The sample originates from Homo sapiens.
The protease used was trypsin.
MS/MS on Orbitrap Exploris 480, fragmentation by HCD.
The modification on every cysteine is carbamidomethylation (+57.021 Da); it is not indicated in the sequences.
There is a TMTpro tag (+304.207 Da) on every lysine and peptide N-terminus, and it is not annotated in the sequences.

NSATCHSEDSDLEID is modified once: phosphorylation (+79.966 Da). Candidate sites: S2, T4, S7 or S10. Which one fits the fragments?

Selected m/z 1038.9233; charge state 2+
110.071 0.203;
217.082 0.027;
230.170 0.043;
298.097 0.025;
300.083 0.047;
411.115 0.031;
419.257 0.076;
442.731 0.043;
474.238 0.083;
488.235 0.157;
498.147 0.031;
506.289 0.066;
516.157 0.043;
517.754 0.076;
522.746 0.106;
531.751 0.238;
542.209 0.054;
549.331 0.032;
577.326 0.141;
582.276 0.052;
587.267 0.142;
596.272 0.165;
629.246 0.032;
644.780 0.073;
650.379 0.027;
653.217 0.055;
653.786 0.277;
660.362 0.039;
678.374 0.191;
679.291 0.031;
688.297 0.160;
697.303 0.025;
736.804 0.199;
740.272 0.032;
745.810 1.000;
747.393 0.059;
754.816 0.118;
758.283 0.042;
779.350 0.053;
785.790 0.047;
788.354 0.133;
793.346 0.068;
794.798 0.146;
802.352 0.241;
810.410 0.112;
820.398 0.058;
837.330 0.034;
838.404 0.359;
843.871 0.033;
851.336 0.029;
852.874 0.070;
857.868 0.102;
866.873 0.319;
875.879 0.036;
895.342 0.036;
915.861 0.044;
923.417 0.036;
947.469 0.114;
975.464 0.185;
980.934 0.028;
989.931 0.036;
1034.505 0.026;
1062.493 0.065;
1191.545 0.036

Result: site S10, NSATCHSEDS[Phospho]DLEID. It is S10, and not S7, that fits b7++ at 531.751, b8++ at 596.272 and b9++ at 653.786. S10, not T4, is consistent with b7++ at 531.751, b9++ at 653.786 and b5 at 838.404. Ion(s) b7++ at 531.751, b9++ at 653.786 and b5 at 838.404: match for S10, no match for S2.

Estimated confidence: 99%
Peak annotations:
| m/z | ion |
|---|---|
| 745.810 | b11-H3PO4++ |
| 838.404 | b5 |
| 866.873 | b13-H3PO4++ |
| 653.786 | b9++ |
| 802.352 | b12-H3PO4++ |
| 531.751 | b7++ |
| 110.071 | imm(H) |
| 678.374 | b4 |
| 975.464 | b6 |
| 596.272 | b8++ |
| 688.297 | b10-H3PO4++ |
| 794.798 | b11++ |
| 587.267 | b8-H2O++ |
| 577.326 | b3 |
| 947.469 | a6 |
| 810.410 | a5 |
| 522.746 | b7-H2O++ |
| 419.257 | b1 |
| 644.780 | b9-H2O++ |
| 506.289 | b2 |
| 1062.493 | b7 |
| 820.398 | b5-H2O |
| 785.790 | b11-H2O++ |
| 915.861 | b13++ |
| 660.362 | b4-H2O |
| 989.931 | prec-H3PO4++ |
| 1191.545 | b8 |
| 923.417 | b14-H3PO4++ |
| 549.331 | a3 |
| 851.336 | b12++ |
| 217.082 | internal SE |
| 650.379 | a4 |
| 1034.505 | a7 |
| 298.097 | internal CH |